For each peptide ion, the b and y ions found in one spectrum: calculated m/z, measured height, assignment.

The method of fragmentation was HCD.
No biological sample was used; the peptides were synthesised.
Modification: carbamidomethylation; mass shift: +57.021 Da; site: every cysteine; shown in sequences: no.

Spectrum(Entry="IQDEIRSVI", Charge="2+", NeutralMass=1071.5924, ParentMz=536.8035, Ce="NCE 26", peak_list=[(132.102,60,"y1"),(242.150,320,"b2"),(357.177,60,"b3"),(421.722,80,"b7^2+"),(471.256,200,"b8^2+"),(474.303,60,"y4"),(480.261,130,"y8^2+"),(486.219,30,"b4"),(587.388,90,"y5"),(716.430,110,"y6"),(755.405,10,"b6"),(831.457,999,"y7"),(842.437,40,"b7"),(941.505,80,"b8"),(959.516,180,"y8")])

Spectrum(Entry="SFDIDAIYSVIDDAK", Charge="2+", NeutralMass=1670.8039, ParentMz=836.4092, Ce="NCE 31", peak_list=[(147.113,40,"y1"),(218.150,110,"y2"),(235.108,300,"b2"),(333.177,120,"y3"),(350.135,999,"b3"),(448.204,240,"y4"),(463.219,80,"b4"),(561.288,250,"y5"),(578.246,60,"b5"),(649.283,130,"b6"),(660.356,110,"y6"),(747.388,340,"y7"),(762.367,30,"b7"),(910.452,689,"y8"),(1023.536,270,"y9"),(1094.573,240,"y10"),(1209.600,430,"y11"),(1322.684,80,"y12"),(1437.711,120,"y13")])

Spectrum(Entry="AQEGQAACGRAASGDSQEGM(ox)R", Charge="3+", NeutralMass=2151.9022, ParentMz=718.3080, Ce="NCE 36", peak_list=[(175.119,128,"y1"),(200.103,999,"b2"),(329.146,154,"b3"),(379.176,102,"y3"),(386.167,77,"b4"),(669.297,102,"y13^2+"),(723.309,179,"y6"),(749.312,205,"y14^2+"),(784.831,333,"y15^2+"),(820.349,512,"y16^2+"),(884.378,179,"y17^2+"),(895.357,77,"y8"),(912.889,538,"y18^2+"),(977.411,640,"y19^2+"),(982.389,77,"y9"),(1053.427,77,"y10"),(1124.464,26,"y11")])

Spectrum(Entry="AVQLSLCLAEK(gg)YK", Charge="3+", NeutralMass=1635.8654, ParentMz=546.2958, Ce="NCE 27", peak_list=[(147.113,100,"y1"),(171.113,450,"b2"),(299.171,340,"b3"),(310.176,200,"y2"),(341.182,10,"y4^2+"),(376.701,90,"y5^2+"),(412.255,70,"b4"),(433.243,60,"y6^2+"),(499.287,80,"b5"),(513.258,220,"y7^2+"),(552.314,310,"y3"),(569.800,150,"y8^2+"),(612.372,50,"b6"),(613.316,200,"y9^2+"),(664.356,40,"b11^2+"),(669.858,280,"y10^2+"),(681.357,699,"y4"),(733.887,370,"y11^2+"),(752.394,999,"y5"),(772.402,140,"b7"),(783.421,20,"y12^2+"),(865.478,470,"y6"),(885.486,30,"b8"),(1025.508,330,"y7"),(1138.593,70,"y8"),(1225.625,190,"y9")])

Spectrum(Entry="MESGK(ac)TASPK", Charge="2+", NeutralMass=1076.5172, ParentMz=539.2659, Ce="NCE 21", peak_list=[(147.113,10,"y1"),(244.166,90,"y2"),(261.090,619,"b2"),(331.198,90,"y3"),(348.122,80,"b3"),(402.235,40,"y4"),(409.224,110,"y8^2+"),(473.746,80,"y9^2+"),(503.282,100,"y5"),(575.249,40,"b5"),(673.388,20,"y6"),(676.297,10,"b6"),(730.409,140,"y7"),(747.334,20,"b7"),(817.441,999,"y8"),(834.366,40,"b8"),(946.484,160,"y9")])

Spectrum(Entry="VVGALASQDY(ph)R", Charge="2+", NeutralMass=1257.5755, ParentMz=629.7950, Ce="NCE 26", peak_list=[(175.119,40,"y1"),(199.144,330,"b2"),(256.166,220,"b3"),(327.203,330,"b4"),(410.155,20,"y6^2+"),(418.149,90,"y2"),(440.287,180,"b5"),(466.697,80,"y7^2+"),(511.324,130,"b6"),(530.727,190,"y9^2+"),(533.176,130,"y3"),(580.261,190,"y10^2+"),(661.234,110,"y4"),(748.266,839,"y5"),(819.303,999,"y6"),(932.387,569,"y7"),(1003.424,70,"y8"),(1060.446,949,"y9")])

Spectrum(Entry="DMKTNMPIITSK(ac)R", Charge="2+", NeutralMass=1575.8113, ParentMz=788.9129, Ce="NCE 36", peak_list=[(175.119,170,"y1"),(375.170,40,"b3"),(432.257,40,"y3"),(476.217,50,"b4"),(533.304,130,"y4"),(646.388,90,"y5"),(721.301,40,"b6"),(759.472,40,"y6"),(856.525,999,"y7"),(987.566,190,"y8"),(1101.609,270,"y9"),(1202.656,390,"y10")])

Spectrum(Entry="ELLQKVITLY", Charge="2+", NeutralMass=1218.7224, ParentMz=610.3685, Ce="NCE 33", peak_list=[(182.081,999,"y1"),(243.134,340,"b2"),(295.165,380,"y2"),(356.218,150,"b3"),(612.372,130,"b5"),(711.440,260,"b6"),(736.460,110,"y6"),(824.524,200,"b7"),(864.519,130,"y7"),(925.572,260,"b8"),(977.603,120,"y8")])

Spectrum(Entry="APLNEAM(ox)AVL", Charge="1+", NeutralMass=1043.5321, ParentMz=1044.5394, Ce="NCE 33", peak_list=[(169.097,200,"b2"),(231.170,20,"y2"),(282.181,150,"b3"),(302.207,10,"y3"),(396.224,380,"b4"),(449.243,20,"y4"),(525.267,999,"b5"),(596.304,430,"b6"),(743.339,460,"b7"),(814.376,300,"b8"),(913.445,110,"b9"),(973.502,10,"y9")])